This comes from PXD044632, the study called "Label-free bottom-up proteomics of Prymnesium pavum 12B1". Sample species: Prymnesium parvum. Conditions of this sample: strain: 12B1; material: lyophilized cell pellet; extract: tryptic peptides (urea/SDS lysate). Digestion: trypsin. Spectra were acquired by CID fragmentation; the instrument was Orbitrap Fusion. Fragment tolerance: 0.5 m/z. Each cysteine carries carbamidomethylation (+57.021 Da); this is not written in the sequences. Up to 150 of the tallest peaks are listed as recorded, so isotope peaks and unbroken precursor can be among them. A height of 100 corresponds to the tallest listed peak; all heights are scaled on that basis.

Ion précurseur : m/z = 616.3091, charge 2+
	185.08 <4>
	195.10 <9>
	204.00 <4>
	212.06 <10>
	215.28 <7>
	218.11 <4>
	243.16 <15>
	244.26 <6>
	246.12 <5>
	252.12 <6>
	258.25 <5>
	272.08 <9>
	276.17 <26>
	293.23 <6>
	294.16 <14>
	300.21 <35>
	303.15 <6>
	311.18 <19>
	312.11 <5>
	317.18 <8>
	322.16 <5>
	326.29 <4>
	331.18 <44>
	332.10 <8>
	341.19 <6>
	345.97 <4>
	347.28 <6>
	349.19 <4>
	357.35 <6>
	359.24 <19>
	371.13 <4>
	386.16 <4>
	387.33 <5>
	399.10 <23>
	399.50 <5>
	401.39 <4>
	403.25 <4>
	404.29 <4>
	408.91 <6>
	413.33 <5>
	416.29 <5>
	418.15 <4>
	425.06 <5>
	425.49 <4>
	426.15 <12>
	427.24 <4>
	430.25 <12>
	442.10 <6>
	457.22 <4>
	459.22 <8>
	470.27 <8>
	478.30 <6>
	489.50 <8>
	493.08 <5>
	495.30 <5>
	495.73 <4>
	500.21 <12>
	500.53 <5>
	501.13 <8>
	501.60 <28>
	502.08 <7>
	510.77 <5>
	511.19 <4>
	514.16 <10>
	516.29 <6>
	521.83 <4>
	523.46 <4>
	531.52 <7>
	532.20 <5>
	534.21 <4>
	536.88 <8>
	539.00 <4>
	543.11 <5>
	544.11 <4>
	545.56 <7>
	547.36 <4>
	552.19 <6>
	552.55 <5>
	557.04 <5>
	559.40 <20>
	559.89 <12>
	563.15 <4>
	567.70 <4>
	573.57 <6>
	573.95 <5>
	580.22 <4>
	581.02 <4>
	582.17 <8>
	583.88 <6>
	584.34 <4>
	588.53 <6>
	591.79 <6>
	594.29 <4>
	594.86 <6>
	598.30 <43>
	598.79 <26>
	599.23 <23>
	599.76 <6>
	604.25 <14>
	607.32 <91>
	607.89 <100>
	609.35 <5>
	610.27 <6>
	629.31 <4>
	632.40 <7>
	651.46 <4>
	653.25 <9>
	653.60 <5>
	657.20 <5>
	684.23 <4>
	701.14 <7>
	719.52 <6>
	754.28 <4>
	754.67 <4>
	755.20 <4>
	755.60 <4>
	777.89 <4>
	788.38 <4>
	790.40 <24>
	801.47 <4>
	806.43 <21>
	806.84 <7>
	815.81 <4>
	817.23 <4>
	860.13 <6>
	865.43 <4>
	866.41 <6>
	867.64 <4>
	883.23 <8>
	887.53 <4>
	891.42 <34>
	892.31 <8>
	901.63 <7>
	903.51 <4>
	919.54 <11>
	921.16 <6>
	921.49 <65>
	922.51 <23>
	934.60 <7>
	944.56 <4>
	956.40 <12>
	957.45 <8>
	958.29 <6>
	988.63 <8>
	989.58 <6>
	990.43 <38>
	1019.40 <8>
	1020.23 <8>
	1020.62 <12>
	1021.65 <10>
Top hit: NPVDSSTTVSPK
ID confidence: 99%
PTMs: none
Formula: C51H86N14O21
Error: -4.5 ppm
Backbone bonds with an ion: 7 of 11
Protein match: Carbamoyl-phosphate synthase (glutamine-hydrolyzing) (AB1Y20_015083, A0AB34JXG6)
Protein positions: 6-17
Protein's organism: Prymnesium parvum
Peak annotations:
195.10,b2-NH3
212.06,b2
293.23,b3-H2O
294.16,b3-NH3
311.18,b3
331.18,y3
426.15,b4
427.24,b4 isotope
430.25,y4
559.40,y11²⁺
607.32,parent-H2O²⁺
632.40,y6
788.38,y8-H2O
806.43,y8
921.49,y9
922.51,y9 isotope
1020.62,y10
1021.65,y10 isotope